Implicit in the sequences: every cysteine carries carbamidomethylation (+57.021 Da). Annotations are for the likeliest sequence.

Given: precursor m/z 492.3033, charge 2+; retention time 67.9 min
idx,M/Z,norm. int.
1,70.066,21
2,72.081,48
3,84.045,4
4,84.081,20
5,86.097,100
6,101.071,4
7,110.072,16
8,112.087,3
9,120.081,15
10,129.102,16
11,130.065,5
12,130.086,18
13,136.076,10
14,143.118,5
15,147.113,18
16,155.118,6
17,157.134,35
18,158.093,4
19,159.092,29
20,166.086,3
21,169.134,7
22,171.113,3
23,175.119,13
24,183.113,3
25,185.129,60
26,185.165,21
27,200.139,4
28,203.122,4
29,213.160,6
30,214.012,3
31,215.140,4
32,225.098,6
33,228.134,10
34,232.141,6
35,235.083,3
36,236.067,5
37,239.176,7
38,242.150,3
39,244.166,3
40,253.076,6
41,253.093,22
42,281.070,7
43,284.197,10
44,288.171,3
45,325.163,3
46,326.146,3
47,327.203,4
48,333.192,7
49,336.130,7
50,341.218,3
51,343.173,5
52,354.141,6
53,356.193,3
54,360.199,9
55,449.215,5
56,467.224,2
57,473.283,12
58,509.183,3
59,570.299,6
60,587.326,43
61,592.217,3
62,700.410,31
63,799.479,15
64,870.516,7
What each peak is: y1 +R at 175.119, y2 +G at 232.141, y3 +Q at 360.199, y4 +L at 473.283, y5 +N at 587.326, y6 +I at 700.410, y7 +V at 799.479, y8 +A at 870.516, b2 +LA at 185.129, b3 +V at 284.197, y1-NH3 at 158.093, y3-NH3 at 343.173, y5-NH3 at 570.299, a2 at 157.134, int AV-CO at 143.118, int AV at 171.113, int VI-CO at 185.165, int IN-CO at 200.139, int VI at 213.160, int IN at 228.134, int LQ at 242.150, int VIN at 327.203, int INL at 341.218, int NLQ at 356.193, V immonium at 72.081, Q-NH3 immonium at 84.045, L/I immonium at 86.097, Q immonium at 101.071, R-NH3 immonium at 112.087
ID: LAVINLQGR (0.99)
Mods: none
Molecular formula: C43H78N14O12
Theoretical neutral mass: 982.5924 Da
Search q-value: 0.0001
Observed mass: 982.592 Da

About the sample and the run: The sample is from Staphylococcus aureus. Sample conditions: strain: SA191REV (sequence type 239); material: cells; medium: LB. Digest: trypsin. Mass spectrometer used: Q Exactive HF.